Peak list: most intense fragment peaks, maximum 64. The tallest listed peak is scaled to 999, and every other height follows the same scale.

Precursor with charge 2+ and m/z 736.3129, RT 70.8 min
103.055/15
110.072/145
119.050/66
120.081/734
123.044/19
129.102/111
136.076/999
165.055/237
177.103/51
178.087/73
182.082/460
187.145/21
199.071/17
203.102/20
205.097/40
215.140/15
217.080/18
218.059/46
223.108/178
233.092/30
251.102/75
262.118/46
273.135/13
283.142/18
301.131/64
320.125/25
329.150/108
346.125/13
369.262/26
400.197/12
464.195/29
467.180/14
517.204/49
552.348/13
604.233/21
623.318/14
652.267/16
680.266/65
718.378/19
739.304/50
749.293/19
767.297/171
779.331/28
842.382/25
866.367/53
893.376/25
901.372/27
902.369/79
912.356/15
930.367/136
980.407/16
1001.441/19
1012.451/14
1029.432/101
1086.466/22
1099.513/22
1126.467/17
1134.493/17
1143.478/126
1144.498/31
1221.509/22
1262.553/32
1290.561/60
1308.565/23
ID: YSSEYHYVGGFY 99%
Mods: none | Elemental formula: C71H86N14O21 | Precursor mass error: +1.4 ppm | Share of listed intensity explained: 79% | Cleavages seen: 11 of 11 | From protein: Dipeptidyl peptidase 1 (CTSC, P53634) | Protein positions: 341-352 | Species: Homo sapiens | Observed mass: 1470.611 Da
Identified fragments: 182.08 (y1); 329.15 (y2); 842.38 (y7); 1134.49 (y9); 1221.51 (y10); 1308.57 (y11); 251.10 (b2); 467.18 (b4); 767.30 (b6); 930.37 (b7); 1029.43 (b8); 1086.47 (b9); 1143.48 (b10); 1290.56 (b11); 233.09 (b2-H2O); 320.13 (b3-H2O); 749.29 (b6-H2O); 912.36 (b7-H2O); 223.11 (a2); 739.30 (a6); 902.37 (a7); 1001.44 (a8); 1262.55 (a11); 177.10 (internal-GF-CO); 199.07 (internal-SE-H2O); 205.10 (internal-GF); 217.08 (internal-SE); 262.12 (internal-GGF); 273.14 (internal-YH-CO); 301.13 (internal-YH); 400.20 (internal-HYV); 464.20 (internal-YHY); 517.20 (internal-SEYH); 110.07 (H immonium); 120.08 (F immonium); 136.08 (Y immonium)

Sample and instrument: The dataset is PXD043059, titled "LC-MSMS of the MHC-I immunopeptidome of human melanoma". Sample species: Homo sapiens. The experiment did not involve protease digestion of the sample. The mass spectrometer used for acquisition was orbitrap.